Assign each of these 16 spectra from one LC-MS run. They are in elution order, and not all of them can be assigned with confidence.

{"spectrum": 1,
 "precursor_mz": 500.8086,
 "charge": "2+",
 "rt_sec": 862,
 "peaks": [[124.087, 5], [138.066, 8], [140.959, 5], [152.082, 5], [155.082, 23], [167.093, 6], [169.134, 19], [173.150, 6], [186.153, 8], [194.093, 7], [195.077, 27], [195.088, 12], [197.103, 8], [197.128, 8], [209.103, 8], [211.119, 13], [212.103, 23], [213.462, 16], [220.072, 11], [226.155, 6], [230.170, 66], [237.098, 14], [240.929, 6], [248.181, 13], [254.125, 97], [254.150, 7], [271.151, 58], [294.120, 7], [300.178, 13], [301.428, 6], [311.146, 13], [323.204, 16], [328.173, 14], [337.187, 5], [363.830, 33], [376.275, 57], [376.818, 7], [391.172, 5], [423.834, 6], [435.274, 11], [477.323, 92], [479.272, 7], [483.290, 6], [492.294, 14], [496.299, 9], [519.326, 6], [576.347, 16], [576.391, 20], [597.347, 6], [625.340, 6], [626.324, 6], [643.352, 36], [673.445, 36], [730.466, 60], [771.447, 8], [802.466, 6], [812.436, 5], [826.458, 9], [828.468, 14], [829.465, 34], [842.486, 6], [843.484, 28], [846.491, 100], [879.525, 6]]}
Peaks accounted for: 155.082 is internal GP, 169.134 is internal PV-CO, 197.128 is internal PV, 230.170 is whole tag, 254.125 is b2-NH3, 254.150 is internal GPV, 271.151 is b2, 300.178 is a3, 311.146 is b3-NH3, 328.173 is b3, 376.275 is y1, 435.274 is y6-NH3++, 477.323 is y2, 492.294 is parent-NH3++, 576.391 is y3, 597.347 is a6, 625.340 is b6, 673.445 is y4, 730.466 is y5
Proposed sequence: NRGPVTK[TMT6plex], high
Chemical formula: C40[13C]4H78N13[15N]O12; Bonds covered: 5 of 6; Organism: Mus musculus; Observed mass: 999.603 Da

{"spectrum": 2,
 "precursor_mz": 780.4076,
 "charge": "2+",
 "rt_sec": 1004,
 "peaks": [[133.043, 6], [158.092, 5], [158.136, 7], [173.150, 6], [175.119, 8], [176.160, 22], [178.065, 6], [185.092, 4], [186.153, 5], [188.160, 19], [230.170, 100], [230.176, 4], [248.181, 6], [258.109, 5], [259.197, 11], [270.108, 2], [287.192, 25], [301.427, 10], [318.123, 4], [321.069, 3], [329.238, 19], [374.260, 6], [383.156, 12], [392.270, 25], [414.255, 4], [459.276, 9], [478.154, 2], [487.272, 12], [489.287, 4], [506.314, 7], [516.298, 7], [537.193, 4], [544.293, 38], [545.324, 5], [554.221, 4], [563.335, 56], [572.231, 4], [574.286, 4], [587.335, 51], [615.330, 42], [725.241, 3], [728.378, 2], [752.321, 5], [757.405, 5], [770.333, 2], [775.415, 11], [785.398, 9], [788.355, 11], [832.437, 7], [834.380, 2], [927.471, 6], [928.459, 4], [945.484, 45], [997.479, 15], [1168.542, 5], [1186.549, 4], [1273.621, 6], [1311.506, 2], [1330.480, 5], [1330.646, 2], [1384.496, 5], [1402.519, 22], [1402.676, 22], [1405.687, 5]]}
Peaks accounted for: no ion series assigned
Proposed sequence: no reliable match
Observed mass: 1558.801 Da

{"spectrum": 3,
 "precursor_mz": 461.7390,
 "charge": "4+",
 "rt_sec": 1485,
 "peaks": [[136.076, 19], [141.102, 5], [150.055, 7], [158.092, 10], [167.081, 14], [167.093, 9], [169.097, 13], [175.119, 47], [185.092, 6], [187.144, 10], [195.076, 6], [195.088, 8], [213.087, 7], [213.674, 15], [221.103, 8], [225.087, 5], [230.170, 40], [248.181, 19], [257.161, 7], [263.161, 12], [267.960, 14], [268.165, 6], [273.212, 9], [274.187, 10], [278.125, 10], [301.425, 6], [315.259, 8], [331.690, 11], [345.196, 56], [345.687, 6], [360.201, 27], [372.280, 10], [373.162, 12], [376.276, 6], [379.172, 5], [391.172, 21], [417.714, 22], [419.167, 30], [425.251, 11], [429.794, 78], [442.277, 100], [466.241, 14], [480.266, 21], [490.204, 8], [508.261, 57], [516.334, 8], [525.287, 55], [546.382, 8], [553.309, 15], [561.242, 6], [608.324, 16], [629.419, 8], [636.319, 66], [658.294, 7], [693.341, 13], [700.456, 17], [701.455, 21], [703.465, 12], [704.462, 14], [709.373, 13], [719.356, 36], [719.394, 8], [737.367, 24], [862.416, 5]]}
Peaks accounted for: 136.076 is imm Y, 158.092 is y1-NH3, 175.119 is y1, 230.170 is whole tag, 315.259 is a1, 331.690 is y6++, 360.201 is y7++, 417.714 is y8++, 719.394 is y7
Proposed sequence: [TMT6plex]-ISGLDYMDGGLLM[Oxidation]GR selected as M+1, very low
Observed mass: 1842.927 Da (M+1 peak)

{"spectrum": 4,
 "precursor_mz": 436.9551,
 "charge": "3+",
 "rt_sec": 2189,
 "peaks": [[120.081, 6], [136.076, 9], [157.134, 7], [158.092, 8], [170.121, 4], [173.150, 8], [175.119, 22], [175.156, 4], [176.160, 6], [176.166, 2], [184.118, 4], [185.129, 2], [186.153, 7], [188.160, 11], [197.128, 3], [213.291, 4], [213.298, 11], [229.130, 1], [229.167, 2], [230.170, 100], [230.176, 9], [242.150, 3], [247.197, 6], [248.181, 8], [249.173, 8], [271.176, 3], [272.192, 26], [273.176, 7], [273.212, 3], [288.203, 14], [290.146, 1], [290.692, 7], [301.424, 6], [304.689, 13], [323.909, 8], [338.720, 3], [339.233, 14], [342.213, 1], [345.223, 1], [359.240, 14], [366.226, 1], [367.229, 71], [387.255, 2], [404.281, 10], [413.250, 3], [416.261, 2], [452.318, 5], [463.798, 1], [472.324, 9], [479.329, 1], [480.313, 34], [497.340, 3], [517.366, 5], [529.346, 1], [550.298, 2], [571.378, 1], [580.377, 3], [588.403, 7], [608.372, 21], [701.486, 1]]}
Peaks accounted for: 158.092 is y1-NH3, 175.119 is y1, 184.118 is b1++, 230.170 is whole tag, 304.689 is b3++, 339.233 is a1, 367.229 is b1, 452.318 is a2, 480.313 is b2, 580.377 is a3, 608.372 is b3
Proposed sequence: [TMT6plex]-HIQALAIRR selected as M+2, low
Observed mass: 1307.843 Da (M+2 peak)

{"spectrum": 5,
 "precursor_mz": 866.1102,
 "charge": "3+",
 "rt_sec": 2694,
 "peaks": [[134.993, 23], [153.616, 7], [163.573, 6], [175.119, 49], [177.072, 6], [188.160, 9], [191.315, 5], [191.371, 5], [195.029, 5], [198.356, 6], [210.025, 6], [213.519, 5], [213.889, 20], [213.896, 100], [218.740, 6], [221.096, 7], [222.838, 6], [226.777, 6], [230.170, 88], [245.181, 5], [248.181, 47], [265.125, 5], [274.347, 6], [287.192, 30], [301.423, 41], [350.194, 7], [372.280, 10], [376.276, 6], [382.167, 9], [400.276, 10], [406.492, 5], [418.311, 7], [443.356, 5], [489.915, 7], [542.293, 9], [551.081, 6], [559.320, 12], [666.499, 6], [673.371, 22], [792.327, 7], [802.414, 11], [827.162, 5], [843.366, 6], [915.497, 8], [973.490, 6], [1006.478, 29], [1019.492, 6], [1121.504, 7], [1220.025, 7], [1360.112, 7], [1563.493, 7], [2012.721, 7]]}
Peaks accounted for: 175.119 is y1, 230.170 is whole tag, 287.192 is b1, 372.280 is a2, 400.276 is b2, 542.293 is y5-NH3, 559.320 is y5, 673.371 is b5, 802.414 is b6, 915.497 is b7, 1006.478 is y10, 1019.492 is y17++, 1121.504 is y11
Proposed sequence: [TMT6plex]-GISADEISK[TMT6plex]DDSEGSSPSSLR selected as M+1, very high
Chemical formula: C101[13C]8H181N27[15N]2O43; Bonds covered: 10 of 20; Organism: Mus musculus; Observed mass: 2595.309 Da (M+1 peak)

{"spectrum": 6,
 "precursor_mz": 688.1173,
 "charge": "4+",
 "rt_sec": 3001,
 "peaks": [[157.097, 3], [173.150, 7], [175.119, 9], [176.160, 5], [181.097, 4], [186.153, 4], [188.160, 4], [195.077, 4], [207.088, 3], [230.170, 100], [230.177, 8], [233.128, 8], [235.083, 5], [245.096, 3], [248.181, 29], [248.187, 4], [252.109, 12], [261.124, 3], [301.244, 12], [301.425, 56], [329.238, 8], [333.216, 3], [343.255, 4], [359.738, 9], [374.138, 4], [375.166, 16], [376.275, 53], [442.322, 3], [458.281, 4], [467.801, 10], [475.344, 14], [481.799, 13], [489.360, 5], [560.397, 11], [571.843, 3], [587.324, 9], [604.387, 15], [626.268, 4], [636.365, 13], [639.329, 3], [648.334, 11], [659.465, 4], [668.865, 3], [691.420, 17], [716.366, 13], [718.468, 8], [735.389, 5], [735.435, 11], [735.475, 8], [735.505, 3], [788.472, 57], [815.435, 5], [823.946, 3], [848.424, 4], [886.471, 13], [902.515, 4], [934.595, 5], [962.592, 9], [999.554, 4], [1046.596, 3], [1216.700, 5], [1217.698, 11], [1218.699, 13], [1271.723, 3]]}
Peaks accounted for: 230.170 is whole tag, 333.216 is a1, 359.738 is b2++, 374.138 is internal PM[Oxidation]E, 375.166 is internal PYN, 376.275 is y1, 475.344 is y2, 481.799 is b4++, 604.387 is y3, 626.268 is internal PYNHN, 691.420 is y4, 718.468 is b2, 788.472 is y5, 902.515 is y6, 934.595 is a4, 962.592 is b4, 1271.723 is b7-CH4SO
Proposed sequence: [TMT6plex]-MK[TMT6plex]PFPM[Oxidation]EPYNHNPSEVK[TMT6plex] selected as M+1, low; [TMT6plex]-MK[TMT6plex]PFP[Oxidation]MEPYNHNPSEVK[TMT6plex] selected as M+1, very low; [TMT6plex]-MK[TMT6plex]PFPMEP[Oxidation]YNHNPSEVK[TMT6plex] selected as M+1, very low
The doubt is over which residue is modified.
Organism: Mus musculus; Observed mass: 2748.440 Da (M+1 peak)

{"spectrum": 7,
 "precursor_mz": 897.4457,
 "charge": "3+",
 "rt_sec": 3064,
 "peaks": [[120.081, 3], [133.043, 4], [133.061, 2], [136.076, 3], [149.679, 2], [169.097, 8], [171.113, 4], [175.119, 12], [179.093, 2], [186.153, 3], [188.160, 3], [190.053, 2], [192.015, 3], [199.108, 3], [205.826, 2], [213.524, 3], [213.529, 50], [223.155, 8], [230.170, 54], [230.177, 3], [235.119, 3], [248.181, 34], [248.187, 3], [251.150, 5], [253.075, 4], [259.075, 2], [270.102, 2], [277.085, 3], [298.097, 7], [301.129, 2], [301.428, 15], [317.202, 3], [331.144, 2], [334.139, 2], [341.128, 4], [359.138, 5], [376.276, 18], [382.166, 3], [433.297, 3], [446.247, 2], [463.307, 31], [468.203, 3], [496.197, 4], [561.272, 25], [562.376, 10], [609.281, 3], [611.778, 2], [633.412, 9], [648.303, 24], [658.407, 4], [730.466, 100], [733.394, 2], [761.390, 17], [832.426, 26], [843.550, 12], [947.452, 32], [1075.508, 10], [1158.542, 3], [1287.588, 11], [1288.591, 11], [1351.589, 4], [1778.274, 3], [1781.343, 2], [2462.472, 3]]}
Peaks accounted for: 133.043 is imm C(cam), 169.097 is internal PA, 171.113 is internal AV, 199.108 is internal PT, 223.155 is y2-H2O++, 230.170 is whole tag, 251.150 is internal HL, 259.075 is internal M[Oxidation]E-H2O, 270.102 is internal C[Carbamidomethyl]H-CO, 277.085 is internal M[Oxidation]E, 298.097 is internal C[Carbamidomethyl]H, 317.202 is b1, 341.128 is internal PTC[Carbamidomethyl]-H2O, 359.138 is internal PTC[Carbamidomethyl], 376.276 is y1, 446.247 is b2, 463.307 is y2, 496.197 is internal PTC[Carbamidomethyl]H, 561.272 is b3, 562.376 is y3, 609.281 is internal PTC[Carbamidomethyl]HL, 633.412 is y4, 648.303 is b4, 730.466 is y5, 733.394 is a5, 761.390 is b5, 832.426 is b6, 843.550 is y6, 947.452 is b7, 1075.508 is b8, 1158.542 is b9-CH4SO, 1287.588 is b10-CH4SO, 1288.591 is b10-CH4SO isotope, 1351.589 is b10
Proposed sequence: [TMT6plex]-SEDSLADQM[Oxidation]EPTC[Carbamidomethyl]HLPAVSK[TMT6plex] selected as M+1, very high
Chemical formula: C107[13C]8H187N27[15N]2O40S2; Bonds covered: 15 of 19; Organism: Mus musculus; Observed mass: 2689.315 Da (M+1 peak)

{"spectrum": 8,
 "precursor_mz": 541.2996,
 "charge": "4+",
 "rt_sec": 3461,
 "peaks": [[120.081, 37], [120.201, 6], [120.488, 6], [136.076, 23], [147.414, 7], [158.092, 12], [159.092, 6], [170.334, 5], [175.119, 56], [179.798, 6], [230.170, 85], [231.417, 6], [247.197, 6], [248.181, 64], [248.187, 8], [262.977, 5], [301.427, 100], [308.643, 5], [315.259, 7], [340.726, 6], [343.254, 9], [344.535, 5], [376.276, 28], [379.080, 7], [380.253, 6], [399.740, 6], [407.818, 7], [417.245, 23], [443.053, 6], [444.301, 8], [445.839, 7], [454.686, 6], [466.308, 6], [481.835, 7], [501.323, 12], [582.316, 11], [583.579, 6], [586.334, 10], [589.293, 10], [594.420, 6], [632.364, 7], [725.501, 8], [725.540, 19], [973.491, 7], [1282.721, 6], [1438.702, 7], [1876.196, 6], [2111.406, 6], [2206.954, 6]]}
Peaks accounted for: 120.081 is imm F, 158.092 is y1-NH3, 175.119 is y1, 230.170 is whole tag, 315.259 is a1, 343.254 is b1, 417.245 is y3, 444.301 is b2, 501.323 is b3, 582.316 is b14+++, 586.334 is b8-NH3++, 589.293 is y5, 632.364 is b4, 973.491 is y9
Proposed sequence: [TMT6plex]-LTGMFRPRPVSTGDLER selected as M+1, very high
Chemical formula: C91[13C]4H158N27[15N]O27S; Bonds covered: 8 of 16; Organism: Mus musculus; Observed mass: 2161.169 Da (M+1 peak)

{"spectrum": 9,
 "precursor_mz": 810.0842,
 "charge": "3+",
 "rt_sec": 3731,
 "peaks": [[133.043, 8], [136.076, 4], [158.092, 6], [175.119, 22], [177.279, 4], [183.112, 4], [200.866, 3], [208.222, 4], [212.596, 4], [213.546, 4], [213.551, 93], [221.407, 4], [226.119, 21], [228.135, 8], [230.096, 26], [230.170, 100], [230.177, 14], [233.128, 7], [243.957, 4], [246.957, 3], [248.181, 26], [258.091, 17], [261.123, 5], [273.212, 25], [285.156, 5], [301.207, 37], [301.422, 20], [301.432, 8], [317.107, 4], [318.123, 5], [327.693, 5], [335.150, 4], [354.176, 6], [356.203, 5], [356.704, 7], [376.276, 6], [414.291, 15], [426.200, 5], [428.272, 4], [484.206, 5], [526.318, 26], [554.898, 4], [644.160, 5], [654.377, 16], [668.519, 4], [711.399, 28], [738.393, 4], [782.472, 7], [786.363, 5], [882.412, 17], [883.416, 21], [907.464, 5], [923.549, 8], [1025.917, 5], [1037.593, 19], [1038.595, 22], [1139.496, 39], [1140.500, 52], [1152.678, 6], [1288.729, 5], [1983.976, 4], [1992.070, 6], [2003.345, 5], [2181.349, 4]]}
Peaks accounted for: 133.043 is imm C(cam), 136.076 is imm Y, 158.092 is y1-NH3, 175.119 is y1, 230.170 is whole tag, 273.212 is a1, 285.156 is internal QGV, 301.207 is b1, 318.123 is y2-NH3, 335.150 is y2, 354.176 is internal PQQ, 526.318 is b3, 654.377 is b4, 711.399 is b5, 882.412 is y7, 883.416 is y7 isotope, 923.549 is b7, 1037.593 is b8, 1038.595 is b8 isotope, 1139.496 is y9, 1140.500 is y9 isotope
Proposed sequence: [TMT6plex]-APQQGVLNLHPC[Carbamidomethyl]PYSSLC[Carbamidomethyl]R selected as M+2, very high
Chemical formula: C102[13C]4H169N30[15N]O30S2; Bonds covered: 10 of 18; Organism: Mus musculus; Observed mass: 2427.231 Da (M+2 peak)

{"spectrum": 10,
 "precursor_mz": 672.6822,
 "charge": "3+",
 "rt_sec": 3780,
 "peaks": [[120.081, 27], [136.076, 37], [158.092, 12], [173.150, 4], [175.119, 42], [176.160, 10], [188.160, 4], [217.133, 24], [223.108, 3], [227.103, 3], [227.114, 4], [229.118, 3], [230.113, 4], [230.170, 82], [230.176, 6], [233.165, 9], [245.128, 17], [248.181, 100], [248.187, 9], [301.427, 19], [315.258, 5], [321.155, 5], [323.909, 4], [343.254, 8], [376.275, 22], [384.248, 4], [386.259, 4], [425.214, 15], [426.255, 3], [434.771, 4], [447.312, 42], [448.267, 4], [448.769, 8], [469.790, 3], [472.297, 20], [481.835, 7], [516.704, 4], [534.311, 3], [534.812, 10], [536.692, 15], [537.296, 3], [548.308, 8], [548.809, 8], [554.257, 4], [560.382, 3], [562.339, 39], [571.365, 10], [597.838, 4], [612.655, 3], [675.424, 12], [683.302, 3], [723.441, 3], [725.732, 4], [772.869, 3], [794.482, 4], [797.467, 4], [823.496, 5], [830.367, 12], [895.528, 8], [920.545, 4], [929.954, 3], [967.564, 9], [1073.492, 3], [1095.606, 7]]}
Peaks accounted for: 120.081 is imm F, 136.076 is imm Y, 158.092 is y1-NH3, 175.119 is y1, 230.170 is whole tag, 315.258 is a1, 321.155 is y2-NH3, 343.254 is b1, 425.214 is y3, 472.297 is b2, 554.257 is y4, 571.365 is b3, 683.302 is y5, 797.467 is b5-NH3, 830.367 is y6
Proposed sequence: [TMT6plex]-IEVSREEIFEESYR selected as M+1, very high
Chemical formula: C86[13C]4H140N21[15N]O30; Bonds covered: 8 of 13; Observed mass: 2015.025 Da (M+1 peak)

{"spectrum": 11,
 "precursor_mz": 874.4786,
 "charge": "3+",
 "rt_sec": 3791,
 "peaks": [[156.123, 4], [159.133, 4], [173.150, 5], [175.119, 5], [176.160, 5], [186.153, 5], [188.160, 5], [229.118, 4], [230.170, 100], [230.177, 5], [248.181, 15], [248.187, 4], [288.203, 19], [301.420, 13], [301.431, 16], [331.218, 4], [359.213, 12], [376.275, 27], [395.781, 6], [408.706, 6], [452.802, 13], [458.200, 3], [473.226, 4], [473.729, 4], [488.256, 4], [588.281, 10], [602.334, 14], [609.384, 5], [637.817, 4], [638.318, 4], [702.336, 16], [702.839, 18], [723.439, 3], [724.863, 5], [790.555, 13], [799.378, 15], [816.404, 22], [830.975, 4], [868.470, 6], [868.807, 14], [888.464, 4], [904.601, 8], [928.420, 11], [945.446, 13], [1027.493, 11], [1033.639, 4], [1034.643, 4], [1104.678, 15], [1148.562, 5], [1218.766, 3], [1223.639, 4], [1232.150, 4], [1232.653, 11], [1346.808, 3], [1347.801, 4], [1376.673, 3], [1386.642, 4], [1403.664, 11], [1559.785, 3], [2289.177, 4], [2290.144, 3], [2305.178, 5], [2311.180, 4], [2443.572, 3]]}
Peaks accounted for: 229.118 is internal EV, 230.170 is whole tag, 331.218 is a1, 359.213 is b1, 376.275 is y1, 395.781 is y3++, 408.706 is b5++, 452.802 is y4++, 458.200 is internal ERGD, 473.226 is b6++, 473.729 is b6++ isotope, 488.256 is b2, 588.281 is b8++, 609.384 is y7++, 637.817 is b9++, 638.318 is b9++ isotope, 702.336 is b10++, 702.839 is b10++ isotope, 723.439 is y9++, 790.555 is y3, 799.378 is b5-NH3, 816.404 is b5, 868.470 is parent-NH3+++, 868.807 is parent-NH3+++ isotope, 904.601 is y4, 928.420 is b6-NH3, 945.446 is b6, 1027.493 is b7-NH3, 1033.639 is y5, 1034.643 is y5 isotope, 1104.678 is y6, 1346.808 is y8, 1347.801 is y8 isotope, 1386.642 is b10-NH3, 1403.664 is b10
Proposed sequence: [TMT6plex]-EERGDEVMVELAENGK[TMT6plex]K[TMT6plex] selected as M+1, very high
Chemical formula: C103[13C]12H193N26[15N]3O37S; Bonds covered: 12 of 16; Organism: Mus musculus; Observed mass: 2620.414 Da (M+1 peak)

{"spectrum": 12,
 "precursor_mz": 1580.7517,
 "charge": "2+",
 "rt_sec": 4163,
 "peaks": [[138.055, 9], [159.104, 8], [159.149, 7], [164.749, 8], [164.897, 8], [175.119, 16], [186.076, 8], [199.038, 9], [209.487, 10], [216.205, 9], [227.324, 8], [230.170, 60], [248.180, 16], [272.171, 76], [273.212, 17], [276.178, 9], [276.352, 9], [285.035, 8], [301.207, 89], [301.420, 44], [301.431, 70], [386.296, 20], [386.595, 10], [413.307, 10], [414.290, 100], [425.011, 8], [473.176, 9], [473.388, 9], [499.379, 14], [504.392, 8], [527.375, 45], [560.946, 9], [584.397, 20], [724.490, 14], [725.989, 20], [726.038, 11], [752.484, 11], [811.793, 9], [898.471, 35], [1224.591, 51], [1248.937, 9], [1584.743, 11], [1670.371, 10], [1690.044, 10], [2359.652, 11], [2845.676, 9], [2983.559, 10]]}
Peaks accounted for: 175.119 is y1, 230.170 is whole tag, 272.171 is y2, 273.212 is a1, 301.207 is b1, 386.296 is a2, 414.290 is b2, 499.379 is a3, 527.375 is b3, 584.397 is b4, 724.490 is a6, 752.484 is b6, 898.471 is y9, 1224.591 is y13
Proposed sequence: [TMT6plex]-ALLGPAPEDEDEPAADDGPGDQALGAGEPR selected as M+1, high
Chemical formula: C130[13C]4H208N35[15N]O52; Bonds covered: 9 of 29; Organism: Mus musculus; Observed mass: 3159.489 Da (M+1 peak)

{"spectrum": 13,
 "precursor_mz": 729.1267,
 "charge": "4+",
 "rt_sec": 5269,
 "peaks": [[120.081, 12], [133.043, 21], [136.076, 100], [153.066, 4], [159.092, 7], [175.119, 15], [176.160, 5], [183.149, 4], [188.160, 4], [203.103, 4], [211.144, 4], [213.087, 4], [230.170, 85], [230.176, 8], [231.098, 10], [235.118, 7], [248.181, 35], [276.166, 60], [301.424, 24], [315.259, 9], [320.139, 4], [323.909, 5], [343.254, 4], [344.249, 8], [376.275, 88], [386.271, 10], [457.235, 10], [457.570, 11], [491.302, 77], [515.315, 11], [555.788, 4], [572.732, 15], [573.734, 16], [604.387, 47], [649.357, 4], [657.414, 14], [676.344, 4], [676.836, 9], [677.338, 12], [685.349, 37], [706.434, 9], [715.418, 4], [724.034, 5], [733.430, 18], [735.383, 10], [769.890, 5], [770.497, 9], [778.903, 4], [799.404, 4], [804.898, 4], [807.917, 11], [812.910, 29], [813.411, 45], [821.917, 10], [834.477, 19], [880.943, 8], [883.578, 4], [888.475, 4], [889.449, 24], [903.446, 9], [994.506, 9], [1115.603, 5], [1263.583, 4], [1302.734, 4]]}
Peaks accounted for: 133.043 is imm C(cam), 136.076 is imm Y, 203.103 is internal TE-CO, 213.087 is internal TE-H2O, 230.170 is whole tag, 231.098 is internal TE, 376.275 is y1, 386.271 is b1, 457.235 is b9+++, 457.570 is b9+++ isotope, 491.302 is y2, 515.315 is b2, 604.387 is y3, 676.344 is b9-H2O++, 676.836 is b9-NH3++, 677.338 is b9-NH3++ isotope, 685.349 is b9++, 715.418 is y4-H2O, 733.430 is y4, 769.890 is b11-NH3++, 812.910 is b12-H2O++, 813.411 is b12-H2O++ isotope, 821.917 is b12++, 834.477 is y5, 903.446 is b13++, 994.506 is y6
Proposed sequence: [TMT6plex]-REPREEVEDVSSYLC[Carbamidomethyl]TELDK[TMT6plex] selected as M+1, very high
Chemical formula: C118[13C]8H204N30[15N]2O44S; Bonds covered: 11 of 19; Organism: Mus musculus; Observed mass: 2912.478 Da (M+1 peak)

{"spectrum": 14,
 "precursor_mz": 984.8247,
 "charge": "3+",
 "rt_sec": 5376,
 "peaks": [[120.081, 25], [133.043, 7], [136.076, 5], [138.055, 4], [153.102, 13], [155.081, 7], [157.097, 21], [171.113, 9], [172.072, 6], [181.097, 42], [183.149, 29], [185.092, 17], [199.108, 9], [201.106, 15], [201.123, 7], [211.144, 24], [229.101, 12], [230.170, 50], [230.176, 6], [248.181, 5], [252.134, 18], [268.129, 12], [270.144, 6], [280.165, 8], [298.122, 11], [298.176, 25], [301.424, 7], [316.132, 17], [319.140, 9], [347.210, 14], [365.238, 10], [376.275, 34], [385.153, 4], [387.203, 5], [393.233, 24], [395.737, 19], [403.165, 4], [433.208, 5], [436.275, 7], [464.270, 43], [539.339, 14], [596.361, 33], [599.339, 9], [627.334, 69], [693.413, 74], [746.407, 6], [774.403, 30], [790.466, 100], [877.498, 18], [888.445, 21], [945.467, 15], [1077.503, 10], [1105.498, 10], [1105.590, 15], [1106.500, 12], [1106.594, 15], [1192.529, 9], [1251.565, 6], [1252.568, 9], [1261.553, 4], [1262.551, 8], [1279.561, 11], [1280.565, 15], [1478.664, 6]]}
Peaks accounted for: 120.081 is imm F, 133.043 is imm C(cam), 136.076 is imm Y, 155.081 is internal PG, 157.097 is internal SP-CO, 171.113 is internal PT-CO, 172.072 is internal NG, 181.097 is internal PT-H2O, 183.149 is internal PL-CO, 185.092 is internal SP, 199.108 is internal PT, 201.106 is internal PM-CO, 201.123 is internal LS, 211.144 is internal PL, 229.101 is internal PM, 230.170 is whole tag, 252.134 is internal PPG, 270.144 is internal PTA, 280.165 is internal PLS-H2O, 298.122 is internal SPM-H2O, 298.176 is internal PLS, 316.132 is internal SPM, 319.140 is internal FNG, 347.210 is y4++, 365.238 is a1, 376.275 is y1, 393.233 is b1, 395.737 is y5++, 403.165 is internal SPMS, 436.275 is a2, 464.270 is b2, 539.339 is y2, 596.361 is y3, 599.339 is a3, 627.334 is b3, 693.413 is y4, 746.407 is a4, 774.403 is b4, 790.466 is y5, 877.498 is y6, 888.445 is b5, 945.467 is b6, 1077.503 is a7, 1105.498 is b7, 1105.590 is y8, 1106.500 is b7 isotope, 1106.594 is y8 isotope, 1192.529 is b8, 1251.565 is a9, 1252.568 is a9 isotope, 1261.553 is b9-H2O, 1262.551 is b9-H2O isotope, 1279.561 is b9, 1280.565 is b9 isotope
Proposed sequence: [TMT6plex]-YAYFNGC[Carbamidomethyl]SSPTAPLSPMSPPGYK[TMT6plex] selected as M+2, very high
Chemical formula: C129[13C]8H202N28[15N]2O38S2; Bonds covered: 16 of 22; Organism: Mus musculus; Observed mass: 2951.452 Da (M+2 peak)

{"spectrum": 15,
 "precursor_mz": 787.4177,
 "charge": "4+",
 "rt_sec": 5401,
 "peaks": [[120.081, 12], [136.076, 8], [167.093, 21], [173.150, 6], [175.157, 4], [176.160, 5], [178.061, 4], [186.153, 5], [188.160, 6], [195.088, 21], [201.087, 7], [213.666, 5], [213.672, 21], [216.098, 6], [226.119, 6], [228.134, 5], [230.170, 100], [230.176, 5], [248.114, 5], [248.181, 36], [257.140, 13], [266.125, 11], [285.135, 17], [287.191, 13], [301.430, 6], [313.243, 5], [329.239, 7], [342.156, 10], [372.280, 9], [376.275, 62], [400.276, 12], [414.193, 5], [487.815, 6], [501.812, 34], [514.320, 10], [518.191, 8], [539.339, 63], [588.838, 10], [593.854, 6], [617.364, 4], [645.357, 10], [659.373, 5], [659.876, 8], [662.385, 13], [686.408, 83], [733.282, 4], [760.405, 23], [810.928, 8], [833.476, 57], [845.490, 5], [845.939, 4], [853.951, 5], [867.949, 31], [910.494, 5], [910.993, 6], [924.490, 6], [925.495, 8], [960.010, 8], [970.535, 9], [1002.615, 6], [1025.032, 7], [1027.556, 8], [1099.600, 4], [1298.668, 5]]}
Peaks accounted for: 120.081 is imm F, 136.076 is imm Y, 167.093 is internal GH-CO, 195.088 is internal GH, 201.087 is internal AE, 216.098 is internal TN, 228.134 is internal NL, 230.170 is whole tag, 257.140 is internal HF-CO, 266.125 is internal AGH, 285.135 is internal HF, 287.191 is b1, 342.156 is internal GHF, 372.280 is a2, 376.275 is y1, 400.276 is b2, 501.812 is b6++, 514.320 is b4, 518.191 is internal PSMSD, 539.339 is y2, 593.854 is b8++, 617.364 is a5, 645.357 is b5, 659.373 is b9++, 659.876 is b9++ isotope, 686.408 is y3, 760.405 is b11++, 810.928 is b12++, 833.476 is y4, 867.949 is b13++, 924.490 is b14++, 960.010 is b15++, 970.535 is y5, 1002.615 is b6, 1027.556 is y6, 1298.668 is y9
Proposed sequence: [TMT6plex]-GIGGMK[TMT6plex]PSMSDTNLAEAGHFFYK[TMT6plex] selected as M+1, very high
Chemical formula: C133[13C]12H224N31[15N]3O39S2; Bonds covered: 18 of 22; Organism: Mus musculus; Observed mass: 3145.642 Da (M+1 peak)

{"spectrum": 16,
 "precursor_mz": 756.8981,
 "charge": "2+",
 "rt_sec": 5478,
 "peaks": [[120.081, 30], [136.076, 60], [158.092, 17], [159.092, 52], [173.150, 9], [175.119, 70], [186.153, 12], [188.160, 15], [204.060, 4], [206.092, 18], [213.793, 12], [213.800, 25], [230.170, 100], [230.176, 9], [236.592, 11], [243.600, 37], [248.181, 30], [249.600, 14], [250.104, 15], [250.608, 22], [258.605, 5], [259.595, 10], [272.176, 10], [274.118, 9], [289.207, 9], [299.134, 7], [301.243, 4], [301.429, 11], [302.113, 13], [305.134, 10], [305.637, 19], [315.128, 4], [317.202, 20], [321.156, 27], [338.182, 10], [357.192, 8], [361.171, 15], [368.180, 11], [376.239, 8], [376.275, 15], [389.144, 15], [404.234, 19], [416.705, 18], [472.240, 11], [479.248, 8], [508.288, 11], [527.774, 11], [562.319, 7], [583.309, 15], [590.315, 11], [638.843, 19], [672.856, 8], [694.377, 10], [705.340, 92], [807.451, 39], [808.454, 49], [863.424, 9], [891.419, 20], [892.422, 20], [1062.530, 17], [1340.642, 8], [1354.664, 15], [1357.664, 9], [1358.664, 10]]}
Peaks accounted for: 136.076 is imm Y, 158.092 is y1-NH3, 159.092 is imm W, 175.119 is y1, 230.170 is whole tag, 289.207 is a1, 317.202 is b1, 321.156 is y2-NH3, 338.182 is y2, 357.192 is internal WIG, 376.239 is a2, 389.144 is internal SWD, 404.234 is b2, 508.288 is y4, 562.319 is a3, 590.315 is b3, 705.340 is b4, 807.451 is y6, 808.454 is y6 isotope, 863.424 is a5, 891.419 is b5, 892.422 is b5 isotope
Proposed sequence: [TMT6plex]-SSWDWIGLYR selected as M+1, very high
Chemical formula: C69[13C]4H103N16[15N]O18; Bonds covered: 8 of 9; Organism: Mus musculus; Observed mass: 1511.782 Da (M+1 peak)

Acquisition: The specimen is from Mus musculus. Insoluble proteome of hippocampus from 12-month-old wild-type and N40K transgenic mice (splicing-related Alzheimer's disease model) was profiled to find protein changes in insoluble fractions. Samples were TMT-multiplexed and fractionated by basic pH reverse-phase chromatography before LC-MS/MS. The sample: run type: fraction series; material: hippocampus; time: 12 months of age; extract: RIPA-insoluble fraction (8 M urea, 2% SDS); tmt mix: wild type and N40K transgenic; fraction: 28. Proteins were proteolysed with trypsin. Tandem mass spectra were obtained on Q Exactive HF by means of HCD fragmentation.